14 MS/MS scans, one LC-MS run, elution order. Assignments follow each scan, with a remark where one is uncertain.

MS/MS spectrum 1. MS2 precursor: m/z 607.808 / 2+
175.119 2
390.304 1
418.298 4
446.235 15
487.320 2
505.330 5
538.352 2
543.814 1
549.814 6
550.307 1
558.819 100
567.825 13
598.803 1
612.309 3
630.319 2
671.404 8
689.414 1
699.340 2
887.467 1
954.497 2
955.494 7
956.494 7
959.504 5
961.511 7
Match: [TMTpro]-LSPS[Phospho]PSSR
Estimated confidence: 0.80
Not ruled out: [TMTpro]-LS[Phospho]PSPSSR (0.10)
Positional isomers that this scan does not fully resolve.
Labelled peaks (best match):
y1: 175.119
a1: 390.304
b1: 418.298
y4: 446.235
b2-H2O: 487.320
b2: 505.330
prec-H3PO4++: 558.819
prec-H2O++: 598.803
y6-H3PO4: 612.309
b4-H3PO4: 671.404
y7-H3PO4: 699.340

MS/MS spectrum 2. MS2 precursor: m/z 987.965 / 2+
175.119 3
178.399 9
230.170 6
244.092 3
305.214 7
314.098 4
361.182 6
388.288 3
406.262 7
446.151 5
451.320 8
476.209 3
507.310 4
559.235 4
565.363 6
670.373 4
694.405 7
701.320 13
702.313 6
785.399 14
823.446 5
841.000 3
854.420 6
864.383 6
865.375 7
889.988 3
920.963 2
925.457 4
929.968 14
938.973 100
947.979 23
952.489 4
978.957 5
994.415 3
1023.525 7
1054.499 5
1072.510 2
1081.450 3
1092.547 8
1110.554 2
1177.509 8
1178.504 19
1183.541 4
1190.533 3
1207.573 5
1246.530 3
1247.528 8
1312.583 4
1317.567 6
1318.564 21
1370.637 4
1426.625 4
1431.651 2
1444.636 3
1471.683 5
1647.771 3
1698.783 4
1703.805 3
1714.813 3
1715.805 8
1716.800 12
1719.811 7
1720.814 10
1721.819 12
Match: [TMTpro]-TTYDS[Phospho]AEEENK[TMTpro]
Estimated confidence: 0.99
Modified residues: a TMTpro tag on the N-terminus, phosphorylation on S5 and a TMTpro tag on K11 | Molecular formula: C68[13C]14H130N15[15N]4O34P | Explained intensity: 47%
Labelled peaks:
internal EN: 244.092
intact tag: 305.214
b1: 406.262
y1: 451.320
b2: 507.310
y2: 565.363
b3: 670.373
y3: 694.405
b4: 785.399
y4: 823.446
b5-H3PO4: 854.420
b6-H3PO4: 925.457
prec-H3PO4++: 938.973
y5: 952.489
prec-H2O++: 978.957
y6: 1023.525
b7-H3PO4: 1054.499
y7-H3PO4: 1092.547
b8-H3PO4: 1183.541
y7: 1190.533
y8-H3PO4: 1207.573
b9-H3PO4: 1312.583
y9-H3PO4: 1370.637
b10-H3PO4: 1426.625
y10-H3PO4: 1471.683

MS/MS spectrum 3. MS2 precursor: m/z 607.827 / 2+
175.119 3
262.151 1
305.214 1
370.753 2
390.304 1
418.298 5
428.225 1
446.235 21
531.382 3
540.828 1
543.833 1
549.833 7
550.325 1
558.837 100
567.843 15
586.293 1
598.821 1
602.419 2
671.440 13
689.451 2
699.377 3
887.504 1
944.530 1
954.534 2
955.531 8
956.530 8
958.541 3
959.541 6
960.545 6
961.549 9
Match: [TMTpro]-LLAS[Phospho]PSSR
Estimated confidence: 0.90
Not ruled out: [TMTpro]-LLASPS[Phospho]SR (0.05)
Positional isomers that this scan does not fully resolve.
Modified residues: a TMTpro tag on the N-terminus and phosphorylation on S4 | Molecular formula: C43[13C]7H89N12[15N]2O18P | Explained intensity: 68%
Labelled peaks (best match):
y1: 175.119
y2: 262.151
intact tag: 305.214
a1: 390.304
b1: 418.298
y4-H2O: 428.225
y4: 446.235
b2: 531.382
prec-H3PO4++: 558.837
y6-H3PO4: 586.293
prec-H2O++: 598.821
b3: 602.419
b4-H3PO4: 671.440
y7-H3PO4: 699.377

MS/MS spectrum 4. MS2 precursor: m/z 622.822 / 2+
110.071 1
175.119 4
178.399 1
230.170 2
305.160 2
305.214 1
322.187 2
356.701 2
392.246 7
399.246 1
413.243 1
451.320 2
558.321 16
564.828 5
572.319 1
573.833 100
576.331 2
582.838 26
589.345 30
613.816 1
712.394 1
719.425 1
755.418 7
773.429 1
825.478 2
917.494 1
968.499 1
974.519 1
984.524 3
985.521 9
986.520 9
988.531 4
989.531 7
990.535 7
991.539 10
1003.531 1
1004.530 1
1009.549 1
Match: [TMTpro]-SPS[Phospho]PGLFR
Estimated confidence: 0.95
Not ruled out: [TMTpro]-S[Phospho]PSPGLFR (0.05)
Positional isomers that this scan does not fully resolve.
Modified residues: a TMTpro tag on the N-terminus and phosphorylation on S3 | Molecular formula: C47[13C]7H87N12[15N]2O17P | Explained intensity: 63%
Labelled peaks (best match):
y1: 175.119
y2-NH3: 305.160
intact tag: 305.214
y2: 322.187
b1: 392.246
b3-H3PO4: 558.321
y5-NH3: 572.319
prec-H3PO4++: 573.833
y5: 589.345
prec-H2O++: 613.816
b5-H3PO4: 712.394
y7-H3PO4: 755.418
b6-H3PO4: 825.478

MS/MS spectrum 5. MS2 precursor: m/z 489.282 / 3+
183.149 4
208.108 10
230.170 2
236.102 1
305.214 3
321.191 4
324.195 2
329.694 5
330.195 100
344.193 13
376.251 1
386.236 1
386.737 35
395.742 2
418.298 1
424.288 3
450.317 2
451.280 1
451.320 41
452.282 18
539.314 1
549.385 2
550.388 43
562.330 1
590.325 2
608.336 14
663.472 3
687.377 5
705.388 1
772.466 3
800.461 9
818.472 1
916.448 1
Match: [TMTpro]-FSS[Phospho]PIVK[TMTpro]
Estimated confidence: 0.98
Modified residues: a TMTpro tag on the N-terminus, phosphorylation on S3 and a TMTpro tag on K7 | Molecular formula: C53[13C]14H111N10[15N]4O19P | Explained intensity: 39%
Labelled peaks:
intact tag: 305.214
a1: 424.288
y1: 451.320
b1: 452.282
b2: 539.314
y2: 550.388
b3-H3PO4: 608.336
y3: 663.472
b4-H3PO4: 705.388
b5-H3PO4: 818.472
b5: 916.448

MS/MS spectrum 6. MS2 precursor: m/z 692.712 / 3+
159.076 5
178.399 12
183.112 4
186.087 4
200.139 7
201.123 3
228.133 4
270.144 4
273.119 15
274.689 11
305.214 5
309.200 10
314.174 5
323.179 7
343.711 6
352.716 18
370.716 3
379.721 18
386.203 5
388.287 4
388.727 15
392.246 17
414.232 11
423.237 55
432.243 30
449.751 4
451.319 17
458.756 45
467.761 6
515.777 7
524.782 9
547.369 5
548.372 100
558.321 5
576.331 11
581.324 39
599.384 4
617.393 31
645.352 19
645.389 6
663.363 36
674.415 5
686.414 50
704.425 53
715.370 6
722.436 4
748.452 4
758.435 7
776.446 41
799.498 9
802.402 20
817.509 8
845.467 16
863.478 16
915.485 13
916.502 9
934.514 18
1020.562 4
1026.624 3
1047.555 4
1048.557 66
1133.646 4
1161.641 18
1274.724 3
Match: [TMTpro]-SPSSLSANIISS[Phospho]PK[TMTpro]
Estimated confidence: 0.99
Modified residues: a TMTpro tag on the N-terminus, phosphorylation on S12 and a TMTpro tag on K14 | Molecular formula: C75[13C]14H153N18[15N]4O31P | Explained intensity: 63%
Labelled peaks:
internal SA: 159.076
internal SL-H2O: 183.112
internal AN: 186.087
internal NI-CO: 200.139
internal SL: 201.123
internal NI: 228.133
internal SAN: 273.119
y2++: 274.689
intact tag: 305.214
y3-H3PO4++: 309.200
y4-H3PO4++: 352.716
internal LSAN: 386.203
b1: 392.246
y1: 451.319
y2: 548.372
b3-H2O: 558.321
b3: 576.331
y3-H3PO4: 617.393
b4-H2O: 645.352
b4: 663.363
y4-H3PO4: 704.425
y3: 715.370
a5: 748.452
b5-H2O: 758.435
b5: 776.446
y4: 802.402
y5-H3PO4: 817.509
b6-H2O: 845.467
b6: 863.478
y5: 915.485
b7-H2O: 916.502
b7: 934.514
a8: 1020.562
b8: 1048.557
a9: 1133.646
b9: 1161.641
b10: 1274.724

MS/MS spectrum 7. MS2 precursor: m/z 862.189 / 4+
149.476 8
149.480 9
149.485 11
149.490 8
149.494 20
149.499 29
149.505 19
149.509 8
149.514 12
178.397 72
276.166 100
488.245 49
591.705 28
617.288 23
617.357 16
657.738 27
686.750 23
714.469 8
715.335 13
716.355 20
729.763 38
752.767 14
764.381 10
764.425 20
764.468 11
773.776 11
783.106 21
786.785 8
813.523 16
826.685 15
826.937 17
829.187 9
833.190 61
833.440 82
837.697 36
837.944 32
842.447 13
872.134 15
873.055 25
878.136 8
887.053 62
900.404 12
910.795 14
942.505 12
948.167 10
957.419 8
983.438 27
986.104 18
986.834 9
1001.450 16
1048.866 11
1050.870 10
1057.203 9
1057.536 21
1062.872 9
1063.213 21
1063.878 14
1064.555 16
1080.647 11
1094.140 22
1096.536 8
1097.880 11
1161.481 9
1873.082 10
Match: [TMTpro]-K[TMTpro]LGPGRPLPTFPTSEC[Carbamidomethyl]TS[Phospho]DVEPDTR
Estimated confidence: 0.95
Modified residues: a TMTpro tag on the N-terminus, a TMTpro tag on K1, carbamidomethylation on C16 and phosphorylation on S18 | Molecular formula: C134[13C]14H240N35[15N]4O50PS | Explained intensity: 45%
Labelled peaks:
y2: 276.166
y4: 488.245
b11+++: 591.705
y5: 617.288
b13+++: 657.738
b14+++: 686.750
b8++: 714.469
y6: 716.355
b15+++: 729.763
b16+++: 783.106
b10++: 813.523
prec-H3PO4++++: 837.697
prec-H3PO4++++ M+1: 837.944
b11++: 887.053
y8-H3PO4: 900.404
b19+++: 910.795
b13++: 986.104
b21+++: 986.834
y9-H3PO4: 1001.450
b23+++: 1057.536
b15++: 1094.140
y10-H3PO4: 1161.481

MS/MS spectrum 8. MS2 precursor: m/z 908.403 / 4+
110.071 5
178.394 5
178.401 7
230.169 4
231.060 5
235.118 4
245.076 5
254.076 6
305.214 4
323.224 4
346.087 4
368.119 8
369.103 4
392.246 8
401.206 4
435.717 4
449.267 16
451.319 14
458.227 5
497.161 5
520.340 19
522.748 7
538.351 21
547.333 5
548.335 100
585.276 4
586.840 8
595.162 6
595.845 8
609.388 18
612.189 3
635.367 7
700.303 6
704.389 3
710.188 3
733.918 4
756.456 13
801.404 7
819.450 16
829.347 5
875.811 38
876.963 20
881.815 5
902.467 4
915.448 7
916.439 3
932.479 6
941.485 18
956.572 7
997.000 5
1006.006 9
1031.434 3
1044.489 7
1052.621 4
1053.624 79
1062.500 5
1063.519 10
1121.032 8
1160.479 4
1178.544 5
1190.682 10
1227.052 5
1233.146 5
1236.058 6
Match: [TMTpro]-SGVSS[Phospho]DNEDDDDEEDGNYLHPSLFASK[TMTpro]
Estimated confidence: 0.95
Modified residues: a TMTpro tag on the N-terminus, phosphorylation on S5 and a TMTpro tag on K27 | Molecular formula: C137[13C]14H227N34[15N]4O63P | Explained intensity: 73%
Labelled peaks:
Imm-H: 110.071
internal DD: 231.060
internal HP: 235.118
internal ED: 245.076
intact tag: 305.214
internal DDD: 346.087
b1: 392.246
b2: 449.267
y1: 451.319
a3: 520.340
y2: 538.351
b3: 548.335
y8-H2O++: 586.840
y8++: 595.845
y3: 609.388
b4: 635.367
b5-H3PO4: 704.389
y10++: 733.918
y4: 756.456
y12++: 819.450
y13++: 876.963
y14-H2O++: 932.479
y14++: 941.485
y6: 956.572
y15-H2O++: 997.000
y15++: 1006.006
b7: 1031.434
y7: 1053.624
b8-H3PO4: 1062.500
y16++: 1063.519
y17++: 1121.032
b8: 1160.479
y18++: 1178.544
y8: 1190.682
y19-H2O++: 1227.052
y19++: 1236.058

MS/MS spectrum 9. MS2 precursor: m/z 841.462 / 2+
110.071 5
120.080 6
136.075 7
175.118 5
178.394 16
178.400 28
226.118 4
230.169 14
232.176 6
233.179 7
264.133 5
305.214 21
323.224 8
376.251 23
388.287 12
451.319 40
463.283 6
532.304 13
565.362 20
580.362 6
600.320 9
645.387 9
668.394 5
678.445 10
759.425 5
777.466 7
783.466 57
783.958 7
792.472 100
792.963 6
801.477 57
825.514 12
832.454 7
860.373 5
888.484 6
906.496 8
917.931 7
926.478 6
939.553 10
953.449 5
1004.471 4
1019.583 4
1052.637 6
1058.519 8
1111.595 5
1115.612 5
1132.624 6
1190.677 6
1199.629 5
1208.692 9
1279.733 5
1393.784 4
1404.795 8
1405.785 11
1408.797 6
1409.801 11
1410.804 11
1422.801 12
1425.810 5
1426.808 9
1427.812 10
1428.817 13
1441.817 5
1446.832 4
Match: [TMTpro]-ASS[Phospho]LNFLNK[TMTpro]
Estimated confidence: 0.98
Modified residues: a TMTpro tag on the N-terminus, phosphorylation on S3 and a TMTpro tag on K9 | Molecular formula: C60[13C]14H123N14[15N]4O23P | Explained intensity: 41%
Labelled peaks:
Imm-F: 120.080
intact tag: 305.214
b1: 376.251
y1: 451.319
b2: 463.283
b3-H3PO4: 532.304
y2: 565.362
b4-H3PO4: 645.387
y3: 678.445
b5-H3PO4: 759.425
prec-H3PO4++: 792.472
y4: 825.514
prec-H2O++: 832.454
b6-H3PO4: 906.496
y5: 939.553
b6: 1004.471
b7-H3PO4: 1019.583
y6: 1052.637
y8-H3PO4: 1208.692

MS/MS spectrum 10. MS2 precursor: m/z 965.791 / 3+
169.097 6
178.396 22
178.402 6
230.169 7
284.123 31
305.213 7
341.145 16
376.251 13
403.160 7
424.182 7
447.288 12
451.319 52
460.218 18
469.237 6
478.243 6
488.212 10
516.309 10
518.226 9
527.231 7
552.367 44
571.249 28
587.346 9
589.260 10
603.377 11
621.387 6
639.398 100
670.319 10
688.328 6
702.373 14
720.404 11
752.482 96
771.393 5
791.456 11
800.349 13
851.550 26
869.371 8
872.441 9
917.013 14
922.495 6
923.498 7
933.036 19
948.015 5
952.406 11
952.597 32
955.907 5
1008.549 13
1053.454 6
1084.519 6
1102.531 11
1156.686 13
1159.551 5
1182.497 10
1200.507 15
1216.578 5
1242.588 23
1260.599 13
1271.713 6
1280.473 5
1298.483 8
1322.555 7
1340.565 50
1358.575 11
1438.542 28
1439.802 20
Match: [TMTpro]-AAS[Phospho]ADS[Phospho]TTEGTPADGFTVLSTK[TMTpro]
Estimated confidence: 0.80
Not ruled out: [TMTpro]-AAS[Phospho]ADST[Phospho]TEGTPADGFTVLSTK[TMTpro] (0.15)
Positional isomers that this scan does not fully resolve.
Labelled peaks (best match):
internal PA: 169.097
internal PAD: 284.123
intact tag: 305.213
internal PADG: 341.145
b1: 376.251
b2: 447.288
y1: 451.319
internal PADGF: 488.212
b3-H3PO4: 516.309
y2: 552.367
b4-H3PO4: 587.346
internal PADGFT: 589.260
y3-H2O: 621.387
y3: 639.398
b5-H3PO4: 702.373
y11++: 720.404
y4: 752.482
b5: 800.349
y5: 851.550
b6-H3PO4: 869.371
y6: 952.597
y8: 1156.686
b9-H3PO4: 1200.507
y9: 1271.713
b9-H2O: 1280.473
b9: 1298.483
b11-H3PO4: 1358.575
b11-H2O: 1438.542
y11: 1439.802

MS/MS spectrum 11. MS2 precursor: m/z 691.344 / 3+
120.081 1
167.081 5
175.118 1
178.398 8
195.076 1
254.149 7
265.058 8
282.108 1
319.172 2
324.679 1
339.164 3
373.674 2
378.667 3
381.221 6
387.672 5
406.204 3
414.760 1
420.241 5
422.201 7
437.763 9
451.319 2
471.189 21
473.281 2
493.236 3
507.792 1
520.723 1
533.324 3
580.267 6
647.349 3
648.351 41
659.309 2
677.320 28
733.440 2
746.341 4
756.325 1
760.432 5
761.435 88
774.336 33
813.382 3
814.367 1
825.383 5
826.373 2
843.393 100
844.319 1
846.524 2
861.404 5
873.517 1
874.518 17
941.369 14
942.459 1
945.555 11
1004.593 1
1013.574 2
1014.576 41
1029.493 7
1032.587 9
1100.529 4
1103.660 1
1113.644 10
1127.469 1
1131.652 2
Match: [TMTpro]-DLDLLASVPS[Phospho]PSSSGSR
Estimated confidence: 0.99
Modified residues: a TMTpro tag on the N-terminus and phosphorylation on S10 | Molecular formula: C78[13C]7H144N21[15N]2O34P | Explained intensity: 80%
Labelled peaks:
y1: 175.118
internal PS[Phospho]: 265.058
y3: 319.172
y7++: 339.164
y8-H3PO4++: 373.674
y4: 406.204
b1: 420.241
y9-H3PO4++: 422.201
y9++: 471.189
y5: 493.236
y10++: 520.723
b2: 533.324
y6: 580.267
b3: 648.351
y7-H2O: 659.309
y7: 677.320
a4: 733.440
y8-H3PO4: 746.341
b4: 761.435
y9-H3PO4: 843.393
y8: 844.319
a5: 846.524
b5: 874.518
y9: 941.369
y10-H3PO4: 942.459
b6: 945.555
a7: 1004.593
b7-H2O: 1014.576
y11-H3PO4: 1029.493
b7: 1032.587
y12-H3PO4: 1100.529
a8: 1103.660
b8-H2O: 1113.644
y11: 1127.469
b8: 1131.652

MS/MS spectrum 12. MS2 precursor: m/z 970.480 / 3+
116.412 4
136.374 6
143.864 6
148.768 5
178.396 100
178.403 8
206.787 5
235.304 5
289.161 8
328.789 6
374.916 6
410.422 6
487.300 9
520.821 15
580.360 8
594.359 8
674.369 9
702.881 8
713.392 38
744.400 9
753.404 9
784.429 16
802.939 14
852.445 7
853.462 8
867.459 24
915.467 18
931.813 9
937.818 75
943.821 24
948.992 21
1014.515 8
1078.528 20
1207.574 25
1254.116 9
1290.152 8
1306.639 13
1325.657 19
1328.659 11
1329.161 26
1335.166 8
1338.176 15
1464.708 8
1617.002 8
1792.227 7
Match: [TMTpro]-K[TMTpro]AYS[Phospho]FC[Carbamidomethyl]GTVEYMAPEVVNR
Estimated confidence: 0.99
Modified residues: a TMTpro tag on the N-terminus, a TMTpro tag on K1, phosphorylation on S4 and carbamidomethylation on C6 | Molecular formula: C114[13C]14H200N27[15N]4O39PS2 | Explained intensity: 51%
Labelled peaks:
y2: 289.161
y4: 487.300
b4-H3PO4++: 520.821
b5-H3PO4++: 594.359
b6-H3PO4++: 674.369
b7-H3PO4++: 702.881
y6: 713.392
b8-H3PO4++: 753.404
y7: 784.429
b9-H3PO4++: 802.939
b10-H3PO4++: 867.459
y8: 915.467
prec-H3PO4+++: 937.818
b11-H3PO4++: 948.992
b12-H3PO4++: 1014.515
y9: 1078.528
y10: 1207.574
y11: 1306.639
y13: 1464.708

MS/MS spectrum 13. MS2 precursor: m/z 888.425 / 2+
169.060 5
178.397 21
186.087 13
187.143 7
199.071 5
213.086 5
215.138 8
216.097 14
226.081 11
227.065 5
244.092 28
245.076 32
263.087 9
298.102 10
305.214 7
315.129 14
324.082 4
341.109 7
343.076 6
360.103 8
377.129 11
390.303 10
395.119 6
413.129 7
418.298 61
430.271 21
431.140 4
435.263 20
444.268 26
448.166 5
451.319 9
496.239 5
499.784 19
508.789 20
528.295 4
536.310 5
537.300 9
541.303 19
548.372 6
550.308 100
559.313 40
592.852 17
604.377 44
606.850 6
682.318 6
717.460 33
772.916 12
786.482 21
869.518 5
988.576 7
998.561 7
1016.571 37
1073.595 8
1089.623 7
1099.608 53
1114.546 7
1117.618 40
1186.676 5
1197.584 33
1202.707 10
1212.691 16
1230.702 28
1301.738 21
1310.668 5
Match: [TMTpro]-IWLS[Phospho]TETLANED
Estimated confidence: 0.90
Not ruled out: [TMTpro]-IWLST[Phospho]ETLANED (0.10)
Positional isomers that this scan does not fully resolve.
Modified residues: a TMTpro tag on the N-terminus and phosphorylation on S4 | Molecular formula: C69[13C]7H120N15[15N]2O29P | Explained intensity: 41%
Labelled peaks (best match):
y2-H2O: 245.076
y2: 263.087
intact tag: 305.214
internal ANE: 315.129
y3-NH3: 360.103
y3: 377.129
a1: 390.303
b1: 418.298
y4-NH3: 431.140
y4: 448.166
b2: 604.377
b3: 717.460
b4-H3PO4: 786.482
b6-H3PO4: 1016.571
b6: 1114.546
b7-H3PO4: 1117.618
b7-H2O: 1197.584
b8-H3PO4: 1230.702
b9-H3PO4: 1301.738
b8-H2O: 1310.668

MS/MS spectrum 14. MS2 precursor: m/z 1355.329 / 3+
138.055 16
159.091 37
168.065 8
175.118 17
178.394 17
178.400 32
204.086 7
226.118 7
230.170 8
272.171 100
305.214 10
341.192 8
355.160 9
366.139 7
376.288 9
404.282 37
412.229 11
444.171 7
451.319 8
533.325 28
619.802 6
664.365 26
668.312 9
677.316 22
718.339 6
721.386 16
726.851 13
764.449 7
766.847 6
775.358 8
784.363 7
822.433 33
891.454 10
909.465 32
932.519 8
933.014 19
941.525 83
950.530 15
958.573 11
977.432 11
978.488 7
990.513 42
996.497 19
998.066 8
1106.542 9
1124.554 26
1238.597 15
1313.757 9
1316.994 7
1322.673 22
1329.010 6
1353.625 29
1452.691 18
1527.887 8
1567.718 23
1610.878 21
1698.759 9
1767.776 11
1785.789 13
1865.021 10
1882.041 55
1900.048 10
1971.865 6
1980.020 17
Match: [TMTpro]-VEMGTSSQNDVDMSWIPQETLNQINK[TMTpro]AS[Phospho]PR
Estimated confidence: 0.99
Modified residues: a TMTpro tag on the N-terminus, a TMTpro tag on K26 and phosphorylation on S28 | Molecular formula: C157[13C]14H278N43[15N]4O60PS2 | Explained intensity: 75%
Labelled peaks:
Imm-W: 159.091
y1: 175.118
internal PQ: 226.118
y2: 272.171
intact tag: 305.214
y3-H3PO4: 341.192
internal PQE: 355.160
a1: 376.288
b1: 404.282
y4-H3PO4: 412.229
internal NDVD: 444.171
b2: 533.325
b3: 664.365
b4: 721.386
y11-H3PO4++: 764.449
b5: 822.433
b6-H2O: 891.454
b6: 909.465
y14-H3PO4++: 941.525
y6-H3PO4: 958.573
b7-H2O: 978.488
y14++: 990.513
b7: 996.497
y15-H3PO4++: 998.066
b8-H2O: 1106.542
b8: 1124.554
b9: 1238.597
y9-H3PO4: 1313.757
prec-H3PO4+++: 1322.673
b10: 1353.625
b11: 1452.691
y11-H3PO4: 1527.887
b12: 1567.718
b13: 1698.759
b14-H2O: 1767.776
b14: 1785.789
y14-H3PO4: 1882.041
b15: 1971.865
y14: 1980.020

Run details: Source species: Homo sapiens. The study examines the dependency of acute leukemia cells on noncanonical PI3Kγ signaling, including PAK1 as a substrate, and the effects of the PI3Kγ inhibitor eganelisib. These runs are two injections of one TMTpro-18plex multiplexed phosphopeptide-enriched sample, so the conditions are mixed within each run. Sample details: extract: phosphopeptide enrichment (Fe-NTA). The proteins were cleaved with trypsin. Run on Orbitrap Fusion Lumos, fragmented with HCD.